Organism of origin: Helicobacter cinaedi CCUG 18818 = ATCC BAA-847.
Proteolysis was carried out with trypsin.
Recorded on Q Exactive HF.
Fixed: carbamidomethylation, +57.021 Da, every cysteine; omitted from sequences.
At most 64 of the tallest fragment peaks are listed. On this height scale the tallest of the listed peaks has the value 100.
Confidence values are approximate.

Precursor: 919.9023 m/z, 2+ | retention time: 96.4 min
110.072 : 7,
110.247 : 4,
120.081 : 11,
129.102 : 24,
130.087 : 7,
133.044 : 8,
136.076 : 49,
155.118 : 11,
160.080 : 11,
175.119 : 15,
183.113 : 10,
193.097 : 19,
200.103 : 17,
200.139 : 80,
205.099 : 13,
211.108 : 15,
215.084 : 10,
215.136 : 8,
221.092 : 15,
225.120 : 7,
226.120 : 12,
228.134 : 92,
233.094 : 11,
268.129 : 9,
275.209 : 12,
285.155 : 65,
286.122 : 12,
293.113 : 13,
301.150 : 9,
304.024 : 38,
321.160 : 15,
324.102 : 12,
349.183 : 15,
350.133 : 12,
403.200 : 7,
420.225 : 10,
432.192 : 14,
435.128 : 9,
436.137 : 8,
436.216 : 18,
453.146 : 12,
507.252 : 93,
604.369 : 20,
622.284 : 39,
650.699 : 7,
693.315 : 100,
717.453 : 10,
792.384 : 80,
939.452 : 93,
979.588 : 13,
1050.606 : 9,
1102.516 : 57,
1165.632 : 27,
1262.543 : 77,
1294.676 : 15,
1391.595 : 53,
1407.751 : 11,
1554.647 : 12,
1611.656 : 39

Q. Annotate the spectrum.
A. [(175.119, "y_1 +R"), (349.183, "y_3 +SS"), (436.216, "y_4 +S"), (507.252, "y_5 +A"), (622.284, "y_6 +D"), (693.315, "y_7 +A"), (792.384, "y_8 +V"), (939.452, "y_9 +F"), (1102.516, "y_10 +Y"), (1262.543, "y_11 +C"), (1391.595, "y_12 +E"), (1554.647, "y_13 +Y"), (228.134, "b_2 +NL"), (285.155, "b_3 +G"), (211.108, "b_2-NH3"), (268.129, "b_3-NH3"), (200.139, "a_2"), (193.097, "internal GY-CO"), (221.092, "internal GY"), (293.113, "internal YE"), (324.102, "internal CY"), (350.133, "internal GYE"), (453.146, "internal YEC"), (120.081, "Imm-F"), (133.044, "Imm-C(cam)"), (136.076, "Imm-Y")]

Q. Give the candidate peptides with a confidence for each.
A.
* NLGYECYFVADASSSR, 99%